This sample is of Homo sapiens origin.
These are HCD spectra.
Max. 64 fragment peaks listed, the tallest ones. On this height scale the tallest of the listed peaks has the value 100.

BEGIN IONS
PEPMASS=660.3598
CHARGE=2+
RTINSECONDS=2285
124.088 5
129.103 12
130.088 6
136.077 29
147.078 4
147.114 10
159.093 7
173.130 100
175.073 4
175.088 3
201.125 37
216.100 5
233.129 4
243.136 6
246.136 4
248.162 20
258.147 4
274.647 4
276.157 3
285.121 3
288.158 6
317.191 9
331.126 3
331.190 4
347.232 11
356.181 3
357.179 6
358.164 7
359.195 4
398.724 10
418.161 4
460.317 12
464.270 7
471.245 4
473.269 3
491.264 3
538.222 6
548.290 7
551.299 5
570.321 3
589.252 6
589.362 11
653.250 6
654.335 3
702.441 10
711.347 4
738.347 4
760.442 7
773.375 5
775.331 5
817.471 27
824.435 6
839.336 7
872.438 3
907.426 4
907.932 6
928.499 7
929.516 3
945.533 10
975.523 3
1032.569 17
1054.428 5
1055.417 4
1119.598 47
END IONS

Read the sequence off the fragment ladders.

The precursor at m/z 660.3598, charge 2+, has a neutral mass of 1318.705 Da.

With water plus a proton (19.018) as the starting point, the y ladder from the C-terminus reads:
y1 147.114: +128.096 = K
y2 248.162: +101.048 = T
y3 347.232: +99.070 = V
y4 460.317: +113.085 = L/I
y5 589.362: +129.045 = E
y6 702.441: +113.079 = L/I
y7 817.471: +115.030 = D
y8 945.533: +128.062 = Q
y9 1032.569: +87.036 = S
y10 1119.598: +87.029 = S
The gap from the last y ion to the whole peptide (MH+) is 200.11, which corresponds to a gap consistent with L/I + S, or T + V

Here is the b series, read from the N-terminus and starting from a proton (1.007):
b2 201.125: +200.118 = a gap consistent with L/I + S, or T + V
b3 288.158: +87.033 = S

Combined: [gap 200.118]SSQDLELVTK. These steps give only the mass of each gap. Read L as L or I.

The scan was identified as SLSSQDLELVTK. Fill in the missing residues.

- SL: calculated 200.116, observed 200.118
Calculated mass 1318.698 Da; observed 1318.705 Da.

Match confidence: 0.99
Assignments: {"147.114": "y1", "248.162": "y2", "347.232": "y3", "460.317": "y4", "589.362": "y5", "702.441": "y6", "817.471": "y7", "945.533": "y8", "473.269": "y8++", "1032.569": "y9", "1119.598": "y10", "201.125": "b2", "288.158": "b3", "129.103": "y1-H2O", "130.088": "y1-NH3", "928.499": "y8-NH3", "464.270": "y8-H2O++", "551.299": "y10-H2O++", "357.179": "b4-H2O", "173.130": "a2", "147.078": "int SS-CO", "175.073": "int SS", "216.100": "int SQ", "243.136": "int LE", "331.126": "int SQD", "358.164": "int DLE", "418.161": "int SSQD"}